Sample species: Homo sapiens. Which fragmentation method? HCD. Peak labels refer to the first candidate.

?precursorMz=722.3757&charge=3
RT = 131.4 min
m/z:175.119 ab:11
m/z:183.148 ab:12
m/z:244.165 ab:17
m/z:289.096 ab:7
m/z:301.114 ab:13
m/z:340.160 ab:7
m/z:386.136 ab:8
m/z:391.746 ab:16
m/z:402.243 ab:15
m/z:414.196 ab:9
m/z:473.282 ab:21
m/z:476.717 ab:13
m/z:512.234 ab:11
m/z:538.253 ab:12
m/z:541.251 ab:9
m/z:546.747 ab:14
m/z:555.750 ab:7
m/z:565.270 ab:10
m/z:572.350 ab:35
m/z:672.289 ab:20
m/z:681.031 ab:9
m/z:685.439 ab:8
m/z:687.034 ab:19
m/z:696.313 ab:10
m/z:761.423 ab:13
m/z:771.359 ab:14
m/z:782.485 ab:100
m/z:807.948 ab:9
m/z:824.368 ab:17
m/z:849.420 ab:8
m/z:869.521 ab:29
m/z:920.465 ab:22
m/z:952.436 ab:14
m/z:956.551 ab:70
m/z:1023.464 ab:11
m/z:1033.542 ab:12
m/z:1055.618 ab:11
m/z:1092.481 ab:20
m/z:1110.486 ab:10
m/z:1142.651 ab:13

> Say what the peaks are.
175.119 → y1+ +R
402.243 → y4+ +GGL
473.282 → y5+ +A
572.350 → y6+ +V
685.439 → y7+ +I
782.485 → y8+ +P
391.746 → y8++
869.521 → y9+ +S
956.551 → y10+ +S
1055.618 → y11+ +V
1142.651 → y12+ +S
340.160 → b3+ +TTH
565.270 → b5+ +PQ
696.313 → b6+ +M
824.368 → b7+ +Q
952.436 → b8+ +Q
476.717 → b8++
1023.464 → b9+ +A
512.234 → b9++
1110.486 → b10+ +S
555.750 → b10++
1092.481 → b10-H2O+
546.747 → b10-H2O++

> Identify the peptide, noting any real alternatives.
1) TTHPQMQQASVSSPIVAGGLR [99%]

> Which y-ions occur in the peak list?
y1, y4, y5, y6, y7, y8, y9, y10, y11 and y12.

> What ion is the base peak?
Identity of m/z 782.485: y8+ - the last 8 residues (PIVAGGLR), charge 1+.

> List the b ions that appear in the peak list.
b3, b5, b6, b7, b8, b9 and b10.